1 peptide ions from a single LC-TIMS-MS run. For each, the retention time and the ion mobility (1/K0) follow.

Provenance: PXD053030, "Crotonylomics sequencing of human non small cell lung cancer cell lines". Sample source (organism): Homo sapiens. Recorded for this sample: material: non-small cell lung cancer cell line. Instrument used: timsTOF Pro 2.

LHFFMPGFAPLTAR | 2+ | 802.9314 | 53.6 min | 1.071